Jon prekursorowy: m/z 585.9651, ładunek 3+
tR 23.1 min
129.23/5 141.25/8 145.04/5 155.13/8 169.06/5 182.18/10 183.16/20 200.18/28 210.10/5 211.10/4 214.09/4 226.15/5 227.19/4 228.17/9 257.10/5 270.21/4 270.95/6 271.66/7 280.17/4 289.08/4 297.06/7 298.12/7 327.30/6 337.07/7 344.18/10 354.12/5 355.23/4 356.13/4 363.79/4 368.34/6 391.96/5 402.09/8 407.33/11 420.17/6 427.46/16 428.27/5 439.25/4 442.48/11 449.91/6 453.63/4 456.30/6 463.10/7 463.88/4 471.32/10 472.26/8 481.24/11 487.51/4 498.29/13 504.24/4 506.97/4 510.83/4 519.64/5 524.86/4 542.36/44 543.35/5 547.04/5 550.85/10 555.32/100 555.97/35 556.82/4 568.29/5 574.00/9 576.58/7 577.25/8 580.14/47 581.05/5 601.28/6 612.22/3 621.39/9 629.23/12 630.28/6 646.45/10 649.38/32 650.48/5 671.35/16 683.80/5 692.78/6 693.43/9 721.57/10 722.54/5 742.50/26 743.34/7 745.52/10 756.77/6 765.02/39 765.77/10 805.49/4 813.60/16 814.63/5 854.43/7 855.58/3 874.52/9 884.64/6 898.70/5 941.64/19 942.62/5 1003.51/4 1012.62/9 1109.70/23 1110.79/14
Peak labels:
542.36 → y5
671.35 → y6
742.50 → y7
813.60 → y8
407.33 → y8^2+
884.64 → y9
941.64 → y10
471.32 → y10^2+
1012.62 → y11
506.97 → y11^2+
1109.70 → y12
555.32 → y12^2+
649.38 → y14^2+
721.57 → y16^2+
765.02 → y17^2+
228.17 → b2
629.23 → b7-H2O
200.18 → a2
344.18 → a4
580.14 → precursor-H2O^3+
743.34 → y7 iso1
942.62 → y10 iso1
1110.79 → y12 iso1
Candidates, best first: {"QVSGSGMPAGAAAEPAKRA": "confident, 99%"}
PTMs: none | Elemental formula: C72H122N24O25S | Theoretical neutral mass: 1754.8734 Da | Error: +0.1 ppm | Matched intensity: 49% | Bond coverage: 11 of 18 | Precursor neutral mass: 1754.873 Da

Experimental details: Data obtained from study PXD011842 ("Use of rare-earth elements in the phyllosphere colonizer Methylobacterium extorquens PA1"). Material from Methylorubrum extorquens PA1 was analysed. The sample: strain: PA1; material: bacterial cells. enzyme=trypsin. Precursors were fragmented using HCD; instrument: Orbitrap Fusion. Fragment m/z values are accurate only to about 0.5.